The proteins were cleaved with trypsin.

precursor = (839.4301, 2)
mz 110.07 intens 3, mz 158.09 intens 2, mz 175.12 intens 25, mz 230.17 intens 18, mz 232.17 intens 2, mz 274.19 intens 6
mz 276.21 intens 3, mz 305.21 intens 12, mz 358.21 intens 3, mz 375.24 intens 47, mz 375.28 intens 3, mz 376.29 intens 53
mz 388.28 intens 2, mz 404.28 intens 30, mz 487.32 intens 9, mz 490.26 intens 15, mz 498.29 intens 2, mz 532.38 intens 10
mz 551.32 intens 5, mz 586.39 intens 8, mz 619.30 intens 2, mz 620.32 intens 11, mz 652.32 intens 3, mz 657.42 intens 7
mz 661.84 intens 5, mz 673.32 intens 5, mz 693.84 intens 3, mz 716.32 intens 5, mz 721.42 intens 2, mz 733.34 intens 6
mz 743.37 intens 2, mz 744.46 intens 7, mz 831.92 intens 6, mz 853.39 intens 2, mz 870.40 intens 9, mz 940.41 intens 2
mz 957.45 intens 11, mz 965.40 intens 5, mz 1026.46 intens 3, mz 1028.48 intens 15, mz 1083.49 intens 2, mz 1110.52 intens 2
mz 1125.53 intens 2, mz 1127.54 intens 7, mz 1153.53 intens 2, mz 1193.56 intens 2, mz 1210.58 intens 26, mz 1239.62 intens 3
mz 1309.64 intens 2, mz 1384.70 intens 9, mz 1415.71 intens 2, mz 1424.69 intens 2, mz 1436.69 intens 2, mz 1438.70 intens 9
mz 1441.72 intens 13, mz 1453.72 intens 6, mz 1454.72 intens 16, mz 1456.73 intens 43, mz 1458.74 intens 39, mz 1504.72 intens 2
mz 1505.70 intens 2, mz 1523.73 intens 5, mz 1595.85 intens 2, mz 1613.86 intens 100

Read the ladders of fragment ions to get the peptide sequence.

At charge 2+, a precursor m/z of 839.4301 gives a neutral mass of 1676.846 Da.

y ions read from the C-terminal end; the starting point is water plus a proton (19.018):
y1 175.12: +156.10 = R
y2 274.19: +99.07 = V
y3 375.24: +101.05 = T
y4 490.26: +115.02 = D
y5 619.30: +129.04 = E
y6 733.34: +114.04 = N
y7 870.40: +137.06 = H
y8 957.45: +87.05 = S
y9 1028.48: +71.03 = A
y10 1127.54: +99.06 = V
From the last y ion to the whole peptide (MH+): 550.31 = a mass that would fit M(+15.99) + V, after taking off the terminal +304.21

b ladder (N-terminus first), start = proton (1.007):
b1 404.28: +403.27 = V with the terminal +304.21
b2 551.32: +147.04 = M(+15.99)
b4 721.42: +170.10 = a mass that would fit A + V, or G + L/I

This spectrum was matched to (tmtpro)-VM(ox)VASHNEDTVR, which has a computed mass of 1676.848 Da.

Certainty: 99%
Explained peaks: 110.07 imm H, 158.09 y1-NH3, 175.12 y1, 274.19 y2, 305.21 whole tag, 358.21 y3-NH3, 375.24 y3, 376.29 a1, 404.28 b1, 487.32 b2-CH4SO, 490.26 y4, 551.32 b2, 586.39 b3-CH4SO, 619.30 y5, 652.32 b9^2, 657.42 b4-CH4SO, 693.84 b10-H2O^2, 716.32 y6-NH3, 721.42 b4, 733.34 y6, 743.37 b11-H2O^2, 744.46 b5-CH4SO, 853.39 y7-NH3, 870.40 y7, 940.41 y8-NH3, 957.45 y8, 1028.48 y9, 1110.52 y10-NH3, 1127.54 y10, 1210.58 y11-CH4SO, 1239.62 b9-CH4SO